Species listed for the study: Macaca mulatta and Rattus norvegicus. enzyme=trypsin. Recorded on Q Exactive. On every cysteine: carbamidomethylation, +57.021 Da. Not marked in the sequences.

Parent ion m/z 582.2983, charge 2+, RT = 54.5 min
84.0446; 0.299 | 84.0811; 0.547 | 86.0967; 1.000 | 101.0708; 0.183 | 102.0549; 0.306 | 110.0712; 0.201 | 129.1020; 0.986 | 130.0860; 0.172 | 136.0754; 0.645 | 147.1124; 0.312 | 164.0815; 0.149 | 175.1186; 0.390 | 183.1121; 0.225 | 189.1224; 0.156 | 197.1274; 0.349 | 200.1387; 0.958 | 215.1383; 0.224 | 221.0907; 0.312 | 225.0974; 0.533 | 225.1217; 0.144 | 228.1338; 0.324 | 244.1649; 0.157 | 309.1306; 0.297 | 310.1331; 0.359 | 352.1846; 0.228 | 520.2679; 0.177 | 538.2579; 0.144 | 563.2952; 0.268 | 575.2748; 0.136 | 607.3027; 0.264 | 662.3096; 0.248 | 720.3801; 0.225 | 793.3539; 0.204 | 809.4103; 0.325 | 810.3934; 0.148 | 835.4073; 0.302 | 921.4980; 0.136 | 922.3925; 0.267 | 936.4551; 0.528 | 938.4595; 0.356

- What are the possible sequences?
  NLTDLSSGTQK (prob. 99%)

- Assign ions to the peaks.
  immonium L/I 86.0967
y1-H2O 129.1020
a2 200.1387
immonium K-NH3 84.0811
y9 936.4551
b2 228.1338
y1 147.1124
y8 835.4073
immonium Q-NH3 84.0446
y6 607.3027
y7-NH3(2+) 352.1846
y7 720.3801
immonium Q 101.0708
y5 520.2679
y1-NH3 130.0860

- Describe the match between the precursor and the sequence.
  theoretical_mz=582.2988; error=-0.8 ppm.

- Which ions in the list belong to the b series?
  b2.

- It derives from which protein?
  DNA-directed RNA polymerase II subunit GRINL1A (POLR2M, F7GTM9, Macaca mulatta), residues 699 to 709 (not unique: other genes encoding it, 1).

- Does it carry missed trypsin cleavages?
  None.